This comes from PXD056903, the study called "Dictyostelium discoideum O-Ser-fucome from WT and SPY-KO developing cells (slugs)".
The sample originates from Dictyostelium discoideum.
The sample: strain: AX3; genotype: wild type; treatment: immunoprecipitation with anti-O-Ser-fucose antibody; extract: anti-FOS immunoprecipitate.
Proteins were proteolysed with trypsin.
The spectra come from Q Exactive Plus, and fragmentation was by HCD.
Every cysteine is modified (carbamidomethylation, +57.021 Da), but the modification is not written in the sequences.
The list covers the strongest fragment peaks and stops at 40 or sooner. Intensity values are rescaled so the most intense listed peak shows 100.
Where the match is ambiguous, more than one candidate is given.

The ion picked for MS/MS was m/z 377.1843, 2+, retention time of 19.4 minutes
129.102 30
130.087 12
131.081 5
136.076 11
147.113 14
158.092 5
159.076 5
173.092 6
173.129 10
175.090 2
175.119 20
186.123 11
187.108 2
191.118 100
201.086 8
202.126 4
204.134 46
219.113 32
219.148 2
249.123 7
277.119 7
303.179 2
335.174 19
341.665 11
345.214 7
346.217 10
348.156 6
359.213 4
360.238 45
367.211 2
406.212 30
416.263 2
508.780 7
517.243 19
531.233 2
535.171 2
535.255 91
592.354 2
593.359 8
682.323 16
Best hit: AFEAMGK
Probability correct: 99%
Chemical formula: C33H52N8O10S | Theoretical neutral mass: 752.3527 Da | Precursor mass error: +1.8 ppm | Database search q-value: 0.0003 | Protein: Uncharacterized protein (DDB_G0268646, B0G0Y7) | Species: Dictyostelium discoideum | Residues whose order the peaks leave open: none
Matched peaks: y1-H2O 129.102, y1-NH3 130.087, y1 147.113, int EA-CO 173.092, y2-H2O 186.123, y2-NH3 187.108, a2 191.118, int EA 201.086, y2 204.134, b2 219.113, int FE-CO 249.123, int FE 277.119, y3 335.174, y6++ 341.665, b3 348.156, y4 406.212, y5-H2O 517.243, y5 535.255, y6 682.323